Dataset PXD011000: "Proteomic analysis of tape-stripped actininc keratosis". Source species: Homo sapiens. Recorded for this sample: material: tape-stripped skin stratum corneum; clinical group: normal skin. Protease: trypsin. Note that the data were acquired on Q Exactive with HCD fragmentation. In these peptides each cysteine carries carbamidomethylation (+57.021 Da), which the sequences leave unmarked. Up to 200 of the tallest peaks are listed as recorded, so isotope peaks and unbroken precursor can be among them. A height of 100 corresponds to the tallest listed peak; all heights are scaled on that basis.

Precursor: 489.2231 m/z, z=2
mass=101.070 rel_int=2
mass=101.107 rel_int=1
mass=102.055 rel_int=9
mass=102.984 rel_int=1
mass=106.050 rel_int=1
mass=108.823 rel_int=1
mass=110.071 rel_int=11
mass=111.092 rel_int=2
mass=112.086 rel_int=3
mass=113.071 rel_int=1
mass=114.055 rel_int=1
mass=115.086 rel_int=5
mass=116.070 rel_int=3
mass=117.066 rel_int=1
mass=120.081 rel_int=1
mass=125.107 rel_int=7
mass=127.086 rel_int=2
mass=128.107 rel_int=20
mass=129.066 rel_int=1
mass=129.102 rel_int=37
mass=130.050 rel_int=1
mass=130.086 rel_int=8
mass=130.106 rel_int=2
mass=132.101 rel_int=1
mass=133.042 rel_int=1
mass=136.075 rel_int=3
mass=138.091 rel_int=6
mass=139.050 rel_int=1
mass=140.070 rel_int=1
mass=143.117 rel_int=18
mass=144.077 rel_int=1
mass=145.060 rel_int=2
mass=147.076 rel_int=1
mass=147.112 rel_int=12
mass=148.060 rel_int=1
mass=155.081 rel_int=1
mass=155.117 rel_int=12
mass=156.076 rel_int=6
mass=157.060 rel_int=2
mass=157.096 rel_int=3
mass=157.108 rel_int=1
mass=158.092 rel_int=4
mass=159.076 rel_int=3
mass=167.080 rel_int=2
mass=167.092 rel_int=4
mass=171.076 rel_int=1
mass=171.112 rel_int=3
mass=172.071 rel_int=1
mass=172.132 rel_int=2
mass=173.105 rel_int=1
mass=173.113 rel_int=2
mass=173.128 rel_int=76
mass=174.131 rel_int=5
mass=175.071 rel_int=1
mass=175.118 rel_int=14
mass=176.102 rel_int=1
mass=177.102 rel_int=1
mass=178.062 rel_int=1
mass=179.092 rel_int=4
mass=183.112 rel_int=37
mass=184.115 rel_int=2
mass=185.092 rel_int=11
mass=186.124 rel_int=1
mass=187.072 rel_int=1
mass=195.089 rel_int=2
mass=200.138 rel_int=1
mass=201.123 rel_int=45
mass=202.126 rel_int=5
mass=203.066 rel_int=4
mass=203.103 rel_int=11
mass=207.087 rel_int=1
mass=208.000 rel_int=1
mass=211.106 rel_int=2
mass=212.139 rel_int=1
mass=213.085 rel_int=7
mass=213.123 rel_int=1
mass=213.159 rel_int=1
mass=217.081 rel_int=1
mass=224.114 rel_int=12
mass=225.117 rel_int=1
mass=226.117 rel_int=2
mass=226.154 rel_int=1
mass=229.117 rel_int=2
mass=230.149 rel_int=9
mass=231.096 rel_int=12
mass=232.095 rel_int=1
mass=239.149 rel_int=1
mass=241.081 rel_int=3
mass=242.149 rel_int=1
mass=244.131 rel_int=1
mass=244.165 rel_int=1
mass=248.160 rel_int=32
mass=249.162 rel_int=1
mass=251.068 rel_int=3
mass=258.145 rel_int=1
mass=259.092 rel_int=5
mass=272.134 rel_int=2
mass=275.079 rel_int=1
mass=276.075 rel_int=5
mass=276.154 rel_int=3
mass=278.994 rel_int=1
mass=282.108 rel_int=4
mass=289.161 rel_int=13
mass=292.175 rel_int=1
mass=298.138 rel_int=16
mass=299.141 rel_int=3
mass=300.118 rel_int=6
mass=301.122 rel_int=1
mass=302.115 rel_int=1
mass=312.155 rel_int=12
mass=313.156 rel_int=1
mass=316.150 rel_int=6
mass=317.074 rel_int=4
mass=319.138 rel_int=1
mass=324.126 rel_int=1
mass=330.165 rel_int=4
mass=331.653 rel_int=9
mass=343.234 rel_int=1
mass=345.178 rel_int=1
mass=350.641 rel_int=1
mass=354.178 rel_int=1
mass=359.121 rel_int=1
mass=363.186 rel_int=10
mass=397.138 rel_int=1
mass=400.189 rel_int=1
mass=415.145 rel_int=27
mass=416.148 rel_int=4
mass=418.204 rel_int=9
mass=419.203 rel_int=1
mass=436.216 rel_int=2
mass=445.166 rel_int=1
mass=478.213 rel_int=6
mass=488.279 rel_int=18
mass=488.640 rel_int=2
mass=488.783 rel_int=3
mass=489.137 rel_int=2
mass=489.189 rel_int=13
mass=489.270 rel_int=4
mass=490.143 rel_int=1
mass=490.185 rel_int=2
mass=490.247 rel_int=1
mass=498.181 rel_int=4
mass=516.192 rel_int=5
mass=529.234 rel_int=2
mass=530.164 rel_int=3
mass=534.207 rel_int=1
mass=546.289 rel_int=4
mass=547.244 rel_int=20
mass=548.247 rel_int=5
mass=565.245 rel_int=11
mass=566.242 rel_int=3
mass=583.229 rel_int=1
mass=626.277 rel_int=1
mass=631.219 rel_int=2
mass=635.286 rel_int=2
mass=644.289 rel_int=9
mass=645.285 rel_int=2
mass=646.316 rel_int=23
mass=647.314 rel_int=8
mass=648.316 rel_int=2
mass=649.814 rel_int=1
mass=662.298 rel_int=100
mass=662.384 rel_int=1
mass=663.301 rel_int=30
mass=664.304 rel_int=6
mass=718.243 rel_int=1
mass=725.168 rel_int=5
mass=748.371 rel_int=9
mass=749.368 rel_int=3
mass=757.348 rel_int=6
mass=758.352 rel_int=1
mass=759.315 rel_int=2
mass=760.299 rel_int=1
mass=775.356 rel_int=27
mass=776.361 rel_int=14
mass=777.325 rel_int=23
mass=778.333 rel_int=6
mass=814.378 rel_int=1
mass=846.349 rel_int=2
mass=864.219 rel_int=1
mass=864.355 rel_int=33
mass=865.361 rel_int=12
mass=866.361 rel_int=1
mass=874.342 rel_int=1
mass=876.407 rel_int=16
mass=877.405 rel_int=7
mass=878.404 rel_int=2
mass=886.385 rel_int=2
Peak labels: y1 = 147.11; y2 = 248.16; y3 = 363.19; y4 = 478.21; y5 = 565.25; y6 = 662.30; y6²⁺ = 331.65; y7 = 777.33; y8 = 864.36; b2 = 201.12; b3 = 316.15; y1-H2O = 129.10; y1-NH3 = 130.09; y2-H2O = 230.15; y3-H2O = 345.18; y4-NH3²⁺ = 231.10; y6-H2O = 644.29; y7-H2O = 759.32; y7-NH3 = 760.30; y8-H2O = 846.35; b2-H2O = 183.11; b3-H2O = 298.14; a2 = 173.13; int. PS-CO = 157.10; int. PS-H2O = 167.08; int. SD-CO = 175.07; int. PS = 185.09; int. SD = 203.07; int. DP = 213.09; int. DT = 217.08; int. SDP-H2O = 282.11; int. SDP = 300.12; int. DPSD = 415.15; int. PSDDT = 516.19; imm(K) = 101.11; y1-H2O isotope = 130.11; a2 isotope = 174.13; b2-H2O isotope = 184.12; b2 isotope = 202.13; y2 isotope = 249.16; b3-H2O isotope = 299.14; int. SDP isotope = 301.12; int. DPSD isotope = 416.15; y6 isotope = 663.30; y6 2nd isotope = 664.30; y7 isotope = 778.33; y8 isotope = 865.36; y8 2nd isotope = 866.36
Candidates: {"LSDPSDDTK": 0.99}
PTMs: none
Formula: C39H64N10O19
Theoretical neutral mass: 976.4349 Da
Mass error: -3.3 ppm
Cleavages seen: 8 of 8
From protein: Desmoplakin (DSP, P15924)
Location: 2405-2413
Termini: one end was not made by the enzyme